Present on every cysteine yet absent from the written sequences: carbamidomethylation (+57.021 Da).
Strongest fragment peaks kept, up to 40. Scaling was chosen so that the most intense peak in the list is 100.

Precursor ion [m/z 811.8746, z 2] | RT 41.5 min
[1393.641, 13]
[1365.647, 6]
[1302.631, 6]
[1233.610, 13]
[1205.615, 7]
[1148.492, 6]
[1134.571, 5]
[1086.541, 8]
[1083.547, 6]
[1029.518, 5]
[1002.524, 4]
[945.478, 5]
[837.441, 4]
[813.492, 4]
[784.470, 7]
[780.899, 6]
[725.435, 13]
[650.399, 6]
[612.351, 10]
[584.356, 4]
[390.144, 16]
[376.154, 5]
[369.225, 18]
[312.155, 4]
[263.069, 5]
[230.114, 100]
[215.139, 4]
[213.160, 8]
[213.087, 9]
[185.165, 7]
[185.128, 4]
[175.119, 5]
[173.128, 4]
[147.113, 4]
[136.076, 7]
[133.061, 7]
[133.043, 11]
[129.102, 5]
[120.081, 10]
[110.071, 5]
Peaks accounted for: 133.061 is y1 +N | 230.114 is y2 +P | 390.144 is y3 +C | 213.160 is b2 +VL | 612.351 is b5 +VYH | 725.435 is b6 +I | 1029.518 is b9 +SGC | 1086.541 is b10 +G | 1233.610 is b11 +F | 1393.641 is b12 +C | 213.087 is y2-NH3 | 185.165 is a2 | 584.356 is a5 | 1205.615 is a11 | 1365.647 is a12 | 110.071 is imm H | 120.081 is imm F | 133.043 is imm C(cam) | 136.076 is imm Y
Top candidate: VLVYHISGCGFCPN (confident)
Formula: C72H107N19O20S2
Intensity explained: 69%
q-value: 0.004
Observed mass: 1621.735 Da
Peptide ends: one end was not made by the enzyme
Order not fixed by the main ion series: V1-L2, V3-H5, S7-C9

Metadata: Protease for the digest: trypsin. Tandem mass spectra were obtained on Orbitrap Exploris 480 by means of HCD fragmentation.